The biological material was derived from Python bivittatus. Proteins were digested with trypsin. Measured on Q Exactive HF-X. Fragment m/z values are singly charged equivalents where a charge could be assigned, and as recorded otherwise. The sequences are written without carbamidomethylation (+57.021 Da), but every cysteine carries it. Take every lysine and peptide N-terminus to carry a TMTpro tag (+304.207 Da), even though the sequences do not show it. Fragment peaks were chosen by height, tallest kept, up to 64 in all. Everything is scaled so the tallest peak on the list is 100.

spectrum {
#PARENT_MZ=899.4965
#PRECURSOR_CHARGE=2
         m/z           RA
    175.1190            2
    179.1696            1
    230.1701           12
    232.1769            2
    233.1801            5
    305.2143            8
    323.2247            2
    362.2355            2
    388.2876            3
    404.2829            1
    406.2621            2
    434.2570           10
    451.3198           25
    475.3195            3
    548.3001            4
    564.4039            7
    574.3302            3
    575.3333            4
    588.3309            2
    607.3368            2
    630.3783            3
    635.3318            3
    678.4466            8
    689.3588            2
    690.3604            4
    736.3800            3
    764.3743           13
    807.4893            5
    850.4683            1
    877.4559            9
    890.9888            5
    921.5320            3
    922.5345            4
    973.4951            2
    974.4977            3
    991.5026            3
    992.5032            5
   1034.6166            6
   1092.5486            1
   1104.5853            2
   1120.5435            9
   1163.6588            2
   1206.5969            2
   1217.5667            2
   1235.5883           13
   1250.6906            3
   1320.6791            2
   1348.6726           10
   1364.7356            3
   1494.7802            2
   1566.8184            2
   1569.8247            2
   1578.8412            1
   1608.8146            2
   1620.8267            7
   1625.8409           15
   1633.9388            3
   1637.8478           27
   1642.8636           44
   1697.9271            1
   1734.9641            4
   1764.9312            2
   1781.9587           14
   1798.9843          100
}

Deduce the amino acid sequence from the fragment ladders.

The precursor sits at m/z 899.4965 with charge 2+, so the neutral mass is 1796.978 Da.

y ions, from the C-terminus, starting at water plus a proton (19.018):
y1 451.3198: +432.3020 = K(+304.21)
y2 564.4039: +113.0841 = L/I
y3 678.4466: +114.0427 = N
y4 807.4893: +129.0427 = E
y5 921.5320: +114.0427 = N
y6 1034.6166: +113.0846 = L/I
y7 1163.6588: +129.0422 = E
y8 1250.6906: +87.0318 = S
y9 1364.7356: +114.0450 = N
Delta (MH+ - last y): 433.25 = E with the terminal +304.21

b series, read from the N-terminus, starting from a proton (1.007):
b1 434.2570: +433.2497 = E with the terminal +304.21
b2 548.3001: +114.0431 = N
b3 635.3318: +87.0317 = S
b4 764.3743: +129.0425 = E
b5 877.4559: +113.0816 = L/I
b6 991.5026: +114.0467 = N
b7 1120.5435: +129.0409 = E
Final b -> MH+ less water: 659.43 = a gap of unknown composition

Assigned peptide ENSELNENIK, theoretical mass 1796.977 Da. Note that the steps do not separate L from I.

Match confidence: near certain, 99%
Annotated peaks: 451.3198 [y1] | 564.4039 [y2] | 678.4466 [y3] | 807.4893 [y4] | 921.5320 [y5] | 1034.6166 [y6] | 1163.6588 [y7] | 1250.6906 [y8] | 1364.7356 [y9] | 434.2570 [b1] | 548.3001 [b2] | 635.3318 [b3] | 764.3743 [b4] | 877.4559 [b5] | 991.5026 [b6] | 1120.5435 [b7] | 973.4951 [b6-H2O] | 1217.5667 [b8-NH3] | 406.2621 [a1] | 607.3368 [a3] | 736.3800 [a4] | 1092.5486 [a7] | 890.9888 [parent-NH3²⁺] | 305.2143 [intact tag]